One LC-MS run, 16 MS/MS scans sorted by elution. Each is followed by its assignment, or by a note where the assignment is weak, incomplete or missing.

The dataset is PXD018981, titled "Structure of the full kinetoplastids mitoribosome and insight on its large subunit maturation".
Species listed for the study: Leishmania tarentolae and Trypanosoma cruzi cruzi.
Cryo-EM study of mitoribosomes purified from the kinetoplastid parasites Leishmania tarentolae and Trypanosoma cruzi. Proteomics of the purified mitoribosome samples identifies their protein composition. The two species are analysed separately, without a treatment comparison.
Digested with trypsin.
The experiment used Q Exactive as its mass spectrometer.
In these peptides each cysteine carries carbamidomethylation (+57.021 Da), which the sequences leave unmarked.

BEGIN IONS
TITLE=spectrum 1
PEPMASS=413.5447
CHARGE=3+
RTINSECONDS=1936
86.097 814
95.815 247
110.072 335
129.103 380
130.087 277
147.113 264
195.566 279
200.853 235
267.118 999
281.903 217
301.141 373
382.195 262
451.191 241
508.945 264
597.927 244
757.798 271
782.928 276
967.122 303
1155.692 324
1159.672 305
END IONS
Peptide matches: no peptide assigned

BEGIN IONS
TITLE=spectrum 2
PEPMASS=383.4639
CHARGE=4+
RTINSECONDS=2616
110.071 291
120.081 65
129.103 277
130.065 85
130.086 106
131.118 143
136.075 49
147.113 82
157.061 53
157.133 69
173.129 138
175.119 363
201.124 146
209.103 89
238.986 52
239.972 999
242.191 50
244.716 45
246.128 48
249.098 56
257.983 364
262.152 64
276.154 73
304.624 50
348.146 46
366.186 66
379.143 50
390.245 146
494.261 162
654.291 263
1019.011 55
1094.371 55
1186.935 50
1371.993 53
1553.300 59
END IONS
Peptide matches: none found

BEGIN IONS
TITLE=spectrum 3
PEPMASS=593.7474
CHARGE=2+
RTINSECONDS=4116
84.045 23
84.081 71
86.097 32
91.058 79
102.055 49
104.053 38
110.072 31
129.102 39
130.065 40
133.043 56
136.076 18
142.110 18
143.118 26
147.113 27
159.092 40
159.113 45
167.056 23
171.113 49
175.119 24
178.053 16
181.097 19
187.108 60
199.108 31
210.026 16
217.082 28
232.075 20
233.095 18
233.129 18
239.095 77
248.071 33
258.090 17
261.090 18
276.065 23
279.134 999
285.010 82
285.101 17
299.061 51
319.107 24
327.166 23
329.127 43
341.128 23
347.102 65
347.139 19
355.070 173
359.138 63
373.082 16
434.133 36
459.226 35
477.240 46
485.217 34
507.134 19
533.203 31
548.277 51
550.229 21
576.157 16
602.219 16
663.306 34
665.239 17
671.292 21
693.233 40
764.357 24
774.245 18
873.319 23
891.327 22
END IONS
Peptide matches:
- TCSPFDGSGMK	speculative, 30%
Explained peaks:
mz,ion
84.081,K-NH3 immonium
104.053,M immonium
129.102,y1-H2O
133.043,C(cam) immonium
147.113,y1
891.327,b9-H2O

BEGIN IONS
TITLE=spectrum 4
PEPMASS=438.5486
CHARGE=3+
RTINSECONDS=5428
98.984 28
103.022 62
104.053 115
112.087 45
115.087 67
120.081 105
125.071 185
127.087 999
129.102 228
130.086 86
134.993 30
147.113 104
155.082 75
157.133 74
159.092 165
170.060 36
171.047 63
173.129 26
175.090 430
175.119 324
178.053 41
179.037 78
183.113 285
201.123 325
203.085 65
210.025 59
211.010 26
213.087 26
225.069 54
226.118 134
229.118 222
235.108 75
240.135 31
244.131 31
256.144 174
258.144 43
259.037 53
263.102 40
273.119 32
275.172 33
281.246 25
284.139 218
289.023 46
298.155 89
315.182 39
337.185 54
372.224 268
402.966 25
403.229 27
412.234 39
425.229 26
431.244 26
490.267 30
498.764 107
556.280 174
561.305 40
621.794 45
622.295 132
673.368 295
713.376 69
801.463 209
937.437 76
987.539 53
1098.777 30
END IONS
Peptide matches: none found

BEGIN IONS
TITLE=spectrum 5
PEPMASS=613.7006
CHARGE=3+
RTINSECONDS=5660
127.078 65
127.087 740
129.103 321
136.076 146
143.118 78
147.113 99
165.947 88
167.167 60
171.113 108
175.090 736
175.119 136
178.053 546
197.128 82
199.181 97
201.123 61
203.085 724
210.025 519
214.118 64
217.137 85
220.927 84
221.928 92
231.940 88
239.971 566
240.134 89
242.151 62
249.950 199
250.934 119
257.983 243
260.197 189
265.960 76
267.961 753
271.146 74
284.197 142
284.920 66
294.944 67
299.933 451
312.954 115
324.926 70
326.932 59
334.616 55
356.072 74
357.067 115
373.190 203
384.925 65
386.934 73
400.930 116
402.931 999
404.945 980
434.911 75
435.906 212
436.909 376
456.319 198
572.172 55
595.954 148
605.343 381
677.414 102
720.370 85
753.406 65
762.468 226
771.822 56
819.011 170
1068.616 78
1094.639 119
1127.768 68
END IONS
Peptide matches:
- AMIGIISGGGRIEKPVLK	good, 90%
Explained peaks:
mz,ion
129.103,y1-H2O
147.113,y1
175.090,a2
203.085,b2
260.197,y2
284.197,y5-NH3^2
373.190,b4
456.319,y4
677.414,y13^2
762.468,y15^2
819.011,y16^2

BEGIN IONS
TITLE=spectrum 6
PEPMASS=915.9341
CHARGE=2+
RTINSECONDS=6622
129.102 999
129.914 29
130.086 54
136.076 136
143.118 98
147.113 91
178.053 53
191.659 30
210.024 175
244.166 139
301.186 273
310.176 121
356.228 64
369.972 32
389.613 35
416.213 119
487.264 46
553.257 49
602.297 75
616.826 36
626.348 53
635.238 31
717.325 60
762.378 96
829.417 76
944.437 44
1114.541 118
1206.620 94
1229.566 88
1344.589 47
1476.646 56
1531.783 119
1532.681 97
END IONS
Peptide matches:
- GLKGMDNGIDLYNEYK via the M+1 peak	good, 90%
Explained peaks:
mz,ion
129.102,y1-H2O
130.086,y1-NH3
136.076,Y immonium
143.118,a2
147.113,y1
310.176,y2
356.228,b4
487.264,b5
553.257,y4
602.297,b6
829.417,y6
944.437,y7
1114.541,b11

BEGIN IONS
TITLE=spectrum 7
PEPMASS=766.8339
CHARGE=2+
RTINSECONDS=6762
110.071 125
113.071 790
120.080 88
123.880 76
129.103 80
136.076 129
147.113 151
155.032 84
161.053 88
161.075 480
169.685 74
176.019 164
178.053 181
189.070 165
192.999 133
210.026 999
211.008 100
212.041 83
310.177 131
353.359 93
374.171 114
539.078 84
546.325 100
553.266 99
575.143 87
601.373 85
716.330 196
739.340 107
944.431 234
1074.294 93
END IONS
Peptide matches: unknown

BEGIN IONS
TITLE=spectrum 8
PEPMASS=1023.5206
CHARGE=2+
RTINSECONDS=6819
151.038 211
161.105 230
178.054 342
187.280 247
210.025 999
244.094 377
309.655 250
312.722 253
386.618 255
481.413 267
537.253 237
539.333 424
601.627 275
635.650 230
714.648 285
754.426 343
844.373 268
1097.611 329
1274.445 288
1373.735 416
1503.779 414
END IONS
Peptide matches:
- ATNEKEFEVMITNPGPLR	tentative, 60%
Explained peaks:
mz,ion
539.333,y5
754.426,y7
1097.611,y10
1373.735,y12

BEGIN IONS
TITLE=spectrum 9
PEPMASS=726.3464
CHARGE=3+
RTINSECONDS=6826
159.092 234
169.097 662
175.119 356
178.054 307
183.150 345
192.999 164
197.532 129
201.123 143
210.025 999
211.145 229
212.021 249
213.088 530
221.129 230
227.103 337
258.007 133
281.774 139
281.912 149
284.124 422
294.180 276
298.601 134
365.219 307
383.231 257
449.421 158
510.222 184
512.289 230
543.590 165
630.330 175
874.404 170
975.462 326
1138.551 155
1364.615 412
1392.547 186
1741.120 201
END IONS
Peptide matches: unknown

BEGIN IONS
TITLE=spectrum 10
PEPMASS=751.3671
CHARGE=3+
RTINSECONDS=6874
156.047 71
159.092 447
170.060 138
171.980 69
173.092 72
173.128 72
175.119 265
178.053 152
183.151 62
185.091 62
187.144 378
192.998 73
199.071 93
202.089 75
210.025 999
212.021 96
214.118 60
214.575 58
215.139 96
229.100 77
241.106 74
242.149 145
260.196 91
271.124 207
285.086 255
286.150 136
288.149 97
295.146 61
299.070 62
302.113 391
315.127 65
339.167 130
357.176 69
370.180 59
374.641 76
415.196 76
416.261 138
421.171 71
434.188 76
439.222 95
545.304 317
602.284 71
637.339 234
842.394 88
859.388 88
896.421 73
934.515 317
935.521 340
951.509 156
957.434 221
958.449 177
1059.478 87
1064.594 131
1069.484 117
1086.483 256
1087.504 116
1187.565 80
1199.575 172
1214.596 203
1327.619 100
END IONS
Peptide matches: no peptide assigned

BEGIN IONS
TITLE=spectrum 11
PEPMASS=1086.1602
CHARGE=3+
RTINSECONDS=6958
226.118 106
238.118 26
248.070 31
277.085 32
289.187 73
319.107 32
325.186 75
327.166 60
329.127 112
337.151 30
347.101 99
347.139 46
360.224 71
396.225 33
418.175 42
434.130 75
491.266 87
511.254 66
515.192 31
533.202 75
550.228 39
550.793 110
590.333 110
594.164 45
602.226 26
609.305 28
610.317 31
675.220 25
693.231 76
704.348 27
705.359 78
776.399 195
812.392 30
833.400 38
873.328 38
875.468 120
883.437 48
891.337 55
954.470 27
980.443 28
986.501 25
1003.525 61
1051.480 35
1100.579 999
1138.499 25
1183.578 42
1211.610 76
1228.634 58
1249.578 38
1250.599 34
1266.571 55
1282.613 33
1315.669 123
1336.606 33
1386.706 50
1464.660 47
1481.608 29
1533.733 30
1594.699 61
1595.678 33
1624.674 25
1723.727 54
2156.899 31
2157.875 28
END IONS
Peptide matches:
- VSCADCPTPYSKDIEM[Oxidation]ASQPQVADVMAAAK	firm, 99%
Explained peaks:
mz,ion
226.118,int. QP
248.070,int. SC
277.085,int. EM[Oxidation]
289.187,y3
319.107,int. SCA
325.186,int. PQV
329.127,b3-H2O
347.101,int. CAD
347.139,b3
360.224,y4
396.225,int. PQVA
418.175,b4
491.266,y5
511.254,int. PQVAD
515.192,b5-H2O
533.202,b5
550.793,y11^2
590.333,y6
610.317,int. PQVADV
675.220,b6-H2O
693.231,b6
705.359,y7
776.399,y8
873.328,b8-H2O
875.468,y9
891.337,b8
986.501,y10-NH3
1003.525,y10
1100.579,y11
1183.578,y22^2
1211.610,y12-NH3
1228.634,y12
1282.613,y24^2
1315.669,y13
1386.706,y14
1481.608,b13
1533.733,y15
1594.699,b14
1723.727,b15
2156.899,b19

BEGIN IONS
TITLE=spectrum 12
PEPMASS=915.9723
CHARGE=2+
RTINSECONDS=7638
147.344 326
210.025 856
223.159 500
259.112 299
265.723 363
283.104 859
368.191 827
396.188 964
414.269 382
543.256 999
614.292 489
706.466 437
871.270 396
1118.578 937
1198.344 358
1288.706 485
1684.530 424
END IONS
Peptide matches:
- [Gln->pyro-Glu]-QGNLFAVANDVTVSEKR	good, 90%
Explained peaks:
mz,ion
283.104,b3
368.191,a4
396.188,b4
543.256,b5
614.292,b6
1118.578,y10

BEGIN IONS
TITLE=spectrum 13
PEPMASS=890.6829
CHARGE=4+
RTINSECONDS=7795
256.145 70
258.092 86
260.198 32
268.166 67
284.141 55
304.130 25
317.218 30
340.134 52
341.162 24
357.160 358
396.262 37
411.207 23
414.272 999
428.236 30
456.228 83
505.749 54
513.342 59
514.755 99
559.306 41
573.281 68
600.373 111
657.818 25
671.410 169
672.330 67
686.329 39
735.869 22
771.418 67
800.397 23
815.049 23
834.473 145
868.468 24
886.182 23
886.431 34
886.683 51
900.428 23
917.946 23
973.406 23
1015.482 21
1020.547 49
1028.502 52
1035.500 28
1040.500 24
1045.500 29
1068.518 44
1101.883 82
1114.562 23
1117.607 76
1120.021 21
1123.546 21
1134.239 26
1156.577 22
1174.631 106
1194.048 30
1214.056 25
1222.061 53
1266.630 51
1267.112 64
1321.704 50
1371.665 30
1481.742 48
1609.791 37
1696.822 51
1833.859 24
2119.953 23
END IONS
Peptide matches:
- CPVVFRGPNGASAGVGAQHSQCFGPWYASVPGLK via the M+1 peak	good, 90%
Explained peaks:
mz,ion
256.145,int. PW-CO
258.092,b2
260.198,y2
268.166,int. PGL
284.141,int. PW
317.218,y3
341.162,int. GPW
357.160,b3
396.262,y4-H2O
414.272,y4
428.236,a4
456.228,b4
505.749,b9-NH3^2
513.342,y5
559.306,y10^2
600.373,y6
671.410,y7
834.473,y8
886.182,prec-NH3^4
886.431,prec-NH3^4 iso1
886.683,prec-NH3^4 iso2
1020.547,y9
1045.500,y19^2
1117.607,y10
1123.546,y21^2
1174.631,y11
1321.704,y12
1481.742,y13
1609.791,y14
1696.822,y15
1833.859,y16

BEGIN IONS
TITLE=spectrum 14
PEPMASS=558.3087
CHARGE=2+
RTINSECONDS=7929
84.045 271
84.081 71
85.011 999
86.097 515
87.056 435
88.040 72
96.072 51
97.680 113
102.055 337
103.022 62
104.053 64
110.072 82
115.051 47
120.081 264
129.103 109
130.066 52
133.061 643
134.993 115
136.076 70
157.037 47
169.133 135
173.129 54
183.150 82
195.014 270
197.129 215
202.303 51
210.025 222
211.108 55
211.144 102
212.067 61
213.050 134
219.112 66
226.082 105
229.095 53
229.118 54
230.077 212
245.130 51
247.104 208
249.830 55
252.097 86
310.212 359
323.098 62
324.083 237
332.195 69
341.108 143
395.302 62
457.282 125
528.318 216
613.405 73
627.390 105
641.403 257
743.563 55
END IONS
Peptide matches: unidentified

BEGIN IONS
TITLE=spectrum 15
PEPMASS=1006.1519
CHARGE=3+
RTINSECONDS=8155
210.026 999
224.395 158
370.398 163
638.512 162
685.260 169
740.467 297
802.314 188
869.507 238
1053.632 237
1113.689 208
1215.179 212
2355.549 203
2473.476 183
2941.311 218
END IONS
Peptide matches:
- NDGGGAQMAVGQAMSTSEDGVALEPLLLER	tentative, 60%
Explained peaks:
mz,ion
740.467,y6
802.314,b9
869.507,y7
1053.632,y9

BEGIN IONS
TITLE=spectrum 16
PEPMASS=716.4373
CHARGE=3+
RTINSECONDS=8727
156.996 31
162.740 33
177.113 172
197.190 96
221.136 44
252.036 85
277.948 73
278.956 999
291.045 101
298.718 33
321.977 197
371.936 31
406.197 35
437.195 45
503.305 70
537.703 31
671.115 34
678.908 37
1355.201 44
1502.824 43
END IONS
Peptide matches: unidentified